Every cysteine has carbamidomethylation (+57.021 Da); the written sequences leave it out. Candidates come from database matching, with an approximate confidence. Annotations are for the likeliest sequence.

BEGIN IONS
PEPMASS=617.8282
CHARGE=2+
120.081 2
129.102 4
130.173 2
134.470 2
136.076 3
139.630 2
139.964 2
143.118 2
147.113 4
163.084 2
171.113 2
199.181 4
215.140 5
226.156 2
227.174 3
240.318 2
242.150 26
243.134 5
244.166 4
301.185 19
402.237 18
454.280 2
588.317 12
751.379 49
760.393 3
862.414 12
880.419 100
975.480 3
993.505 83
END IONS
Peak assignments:
- y1, 147.113
- y2, 244.166
- y3, 301.185
- y4, 402.237
- y5, 588.317
- y6, 751.379
- y7, 880.419
- y8, 993.505
- b3, 242.150
- y1-H2O, 129.102
- y2-H2O, 226.156
- y7-H2O, 862.414
- int GI-CO, 143.118
- int GI, 171.113
- int II-CO, 199.181
- int IE-CO, 215.140
- int II, 227.174
- int IE, 243.134
- immonium Y, 136.076
Hits:
1. AGIIEYWTGPK, 0.99
Modified residues: none | Elemental formula: C59H87N13O16 | Mass error: +2.0 ppm | Cleavages seen: 8 of 10 | Neutral mass: 1233.642 Da | Order taken from the database: A1-I3

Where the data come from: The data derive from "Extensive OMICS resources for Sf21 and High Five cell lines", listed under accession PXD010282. Organisms in this study: Spodoptera frugiperda and Trichoplusia ni. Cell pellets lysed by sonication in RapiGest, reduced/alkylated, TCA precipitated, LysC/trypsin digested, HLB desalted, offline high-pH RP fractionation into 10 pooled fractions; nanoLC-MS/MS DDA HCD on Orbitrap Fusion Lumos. The sample: strain: High Five; material: cells; extract: tryptic peptides, high pH reversed-phase prefractionated; method: MaxQuant Andromeda peak list, HCD FTMS. Digestion was done with trypsin. Multiply charged fragments may be listed at their singly charged m/z, since the data were charge-deconvoluted.